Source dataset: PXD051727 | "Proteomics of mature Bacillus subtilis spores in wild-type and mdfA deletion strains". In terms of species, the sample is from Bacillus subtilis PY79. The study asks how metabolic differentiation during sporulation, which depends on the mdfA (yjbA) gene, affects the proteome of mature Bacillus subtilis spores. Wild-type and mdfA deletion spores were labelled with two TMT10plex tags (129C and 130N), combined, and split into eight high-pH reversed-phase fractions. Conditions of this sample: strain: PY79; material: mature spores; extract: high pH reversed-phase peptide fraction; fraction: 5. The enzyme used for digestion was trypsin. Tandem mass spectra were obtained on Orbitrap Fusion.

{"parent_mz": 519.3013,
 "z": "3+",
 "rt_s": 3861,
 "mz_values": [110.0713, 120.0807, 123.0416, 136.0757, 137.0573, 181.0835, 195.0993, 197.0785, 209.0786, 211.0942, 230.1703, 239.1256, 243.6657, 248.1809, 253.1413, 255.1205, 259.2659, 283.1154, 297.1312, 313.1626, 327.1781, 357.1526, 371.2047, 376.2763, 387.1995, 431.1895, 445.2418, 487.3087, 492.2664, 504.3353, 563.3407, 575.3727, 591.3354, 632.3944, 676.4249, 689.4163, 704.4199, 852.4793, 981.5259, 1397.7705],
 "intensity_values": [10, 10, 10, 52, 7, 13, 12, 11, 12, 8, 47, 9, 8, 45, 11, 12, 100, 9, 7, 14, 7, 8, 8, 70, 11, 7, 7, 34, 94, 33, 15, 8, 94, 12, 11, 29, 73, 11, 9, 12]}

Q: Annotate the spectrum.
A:
376.2763 y1 +K(tmt)
504.3353 y2 +Q
575.3727 y3 +A
632.3944 y4 +G
689.4163 y5 +G
852.4793 y6 +Y
492.2664 b2 +(tmt)-FD
591.3354 b3 +V
704.4199 b4 +I
981.5259 b7 +YGG
487.3087 y2-NH3
563.3407 a3
676.4249 a4
120.0807 imm F
136.0757 imm Y
230.1703 intact tag

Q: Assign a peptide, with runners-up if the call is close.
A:
#1 (tmt)-FDVIYGGAQK(tmt) (secure)

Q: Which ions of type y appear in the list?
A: y1, y2, y3, y4, y5 and y6.

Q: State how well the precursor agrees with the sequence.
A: Calculated m/z: 519.3010; error: +0.6 ppm.